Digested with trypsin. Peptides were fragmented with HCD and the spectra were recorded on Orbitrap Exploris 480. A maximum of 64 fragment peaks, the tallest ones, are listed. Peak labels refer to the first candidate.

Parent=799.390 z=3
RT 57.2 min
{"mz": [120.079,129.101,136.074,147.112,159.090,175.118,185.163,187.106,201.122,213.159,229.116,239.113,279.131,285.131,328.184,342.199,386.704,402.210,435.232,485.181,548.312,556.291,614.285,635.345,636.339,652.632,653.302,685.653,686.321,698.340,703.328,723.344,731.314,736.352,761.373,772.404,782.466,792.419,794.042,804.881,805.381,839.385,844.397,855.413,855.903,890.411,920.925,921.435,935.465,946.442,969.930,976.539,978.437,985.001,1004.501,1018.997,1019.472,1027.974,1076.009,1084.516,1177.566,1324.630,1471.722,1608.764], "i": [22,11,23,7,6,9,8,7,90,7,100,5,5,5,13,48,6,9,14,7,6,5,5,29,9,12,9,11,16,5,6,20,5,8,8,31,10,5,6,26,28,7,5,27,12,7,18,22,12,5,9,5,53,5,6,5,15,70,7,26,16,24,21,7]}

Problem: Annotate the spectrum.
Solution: y2 +PY 279.131, y3 +R 435.232, y4 +I 548.312, y5 +S 635.345, y6 +H 772.404, y6 2+ 386.704, y7 +Y 935.465, y9 +NQ 1177.566, y10 +F 1324.630, y11 2+ +F 736.352, y12 +H 1608.764, y12 2+ 804.881, y13 2+ +T 855.413, y14 2+ +M 920.925, y15 2+ +D 978.437, y16 2+ +V 1027.974, y16 3+ 685.653, y17 2+ +I 1084.516, y17 3+ 723.344, b2 +DL 229.116, b3 +I 342.199, b5 +VD 556.291, y15-NH3 2+ 969.930, y17-NH3 2+ 1076.009, a2 201.122, IV-CO internal 185.163, IV internal 213.159, TH internal 239.113, HF internal 285.131, IVD internal 328.184, F immonium 120.079, Y immonium 136.074, y12 2+ isotope 805.381

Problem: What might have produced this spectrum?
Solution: {"DLIVDMTHFFNQYHSIRPY": 0.99}